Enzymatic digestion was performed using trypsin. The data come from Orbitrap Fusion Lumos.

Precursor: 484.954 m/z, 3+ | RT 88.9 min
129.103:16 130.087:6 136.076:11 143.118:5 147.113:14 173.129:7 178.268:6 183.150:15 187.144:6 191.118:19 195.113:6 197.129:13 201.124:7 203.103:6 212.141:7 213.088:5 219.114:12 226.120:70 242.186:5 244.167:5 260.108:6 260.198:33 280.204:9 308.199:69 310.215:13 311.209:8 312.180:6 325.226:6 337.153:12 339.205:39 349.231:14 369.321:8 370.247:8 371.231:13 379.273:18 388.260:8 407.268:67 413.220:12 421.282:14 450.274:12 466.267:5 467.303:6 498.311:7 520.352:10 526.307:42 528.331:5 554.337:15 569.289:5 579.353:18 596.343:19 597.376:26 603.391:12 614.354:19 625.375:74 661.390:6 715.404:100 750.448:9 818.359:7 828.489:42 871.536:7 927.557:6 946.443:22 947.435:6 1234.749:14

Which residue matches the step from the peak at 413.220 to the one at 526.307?
The difference is 113.087, which corresponds to leucine or isoleucine (L/I), residue mass 113.084.

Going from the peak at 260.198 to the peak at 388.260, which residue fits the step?
For a gap of 128.062, the match is glutamine (Q), with residue mass 128.059.

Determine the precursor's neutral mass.
Evaluating 3 × (m/z − 1.00728) gives 1451.840 Da.

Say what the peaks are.
y1 (147.113); y2 (260.198); y3 (388.260); y5 (614.354); y6 (715.404); y7 (828.489); y8 (927.557); y11 (1234.749); b2 (219.114); b4 (413.220); b5 (526.307); b6 (625.375); y1-H2O (129.103); y1-NH3 (130.087); y2-H2O (242.186); y3-H2O (370.247); y3-NH3 (371.231); y4-H2O (467.303); y5-H2O (596.343); a2 (191.118); a5 (498.311); a6 (597.376); int. PPL (308.199); int. PLV (310.215); int. PQL (339.205); int. PPLV (407.268); int. PPLVI (520.352)

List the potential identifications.
FAPPLVITEPQLK [very strong, 99%]

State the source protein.
Ornithine aminotransferase (g.37110, A0A1B6GNX8, Cuerna arida), residues 430 to 442; it is shared, with other genes numbering 1.

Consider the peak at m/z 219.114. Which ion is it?
At m/z 219.114 the ion is b2, which denotes the first 2 residues (FA), charge 1+.

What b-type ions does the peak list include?
b2, b4, b5 and b6.

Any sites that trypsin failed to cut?
None.